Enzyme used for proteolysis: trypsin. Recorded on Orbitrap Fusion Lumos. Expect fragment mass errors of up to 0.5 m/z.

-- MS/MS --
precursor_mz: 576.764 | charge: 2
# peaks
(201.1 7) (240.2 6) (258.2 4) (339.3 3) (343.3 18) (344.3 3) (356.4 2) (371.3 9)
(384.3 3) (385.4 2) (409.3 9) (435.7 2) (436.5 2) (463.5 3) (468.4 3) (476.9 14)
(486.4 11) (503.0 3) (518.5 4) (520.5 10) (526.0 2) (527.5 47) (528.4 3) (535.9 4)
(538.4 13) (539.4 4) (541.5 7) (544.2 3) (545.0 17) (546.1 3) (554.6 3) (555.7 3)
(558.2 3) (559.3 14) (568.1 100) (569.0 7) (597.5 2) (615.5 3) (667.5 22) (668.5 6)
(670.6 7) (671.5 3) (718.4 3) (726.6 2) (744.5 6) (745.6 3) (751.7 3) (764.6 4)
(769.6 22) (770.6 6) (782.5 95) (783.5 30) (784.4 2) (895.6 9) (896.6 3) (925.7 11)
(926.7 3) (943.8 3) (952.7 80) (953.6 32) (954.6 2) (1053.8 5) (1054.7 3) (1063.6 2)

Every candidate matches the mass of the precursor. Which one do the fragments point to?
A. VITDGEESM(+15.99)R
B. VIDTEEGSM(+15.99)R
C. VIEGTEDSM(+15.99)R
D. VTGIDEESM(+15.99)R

Pick D, VTGIDEESM(+15.99)R. How many b and y ions does each candidate match? 8 for A, 5 for B, 4 for C and 15 for D.

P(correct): 99%
Assignments:
240.2,b3-H2O
343.3,a4
371.3,b4
409.3,y3
468.4,b5-H2O
476.9,y8++
486.4,b5
527.5,y9++
538.4,y4
539.4,y4 iso1
568.1,p-H2O++
597.5,b6-H2O
615.5,b6
667.5,y5
668.5,y5 iso1
744.5,b7
745.6,b7 iso1
782.5,y6
783.5,y6 iso1
895.6,y7
896.6,y7 iso1
952.7,y8
953.6,y8 iso1
1053.8,y9
1054.7,y9 iso1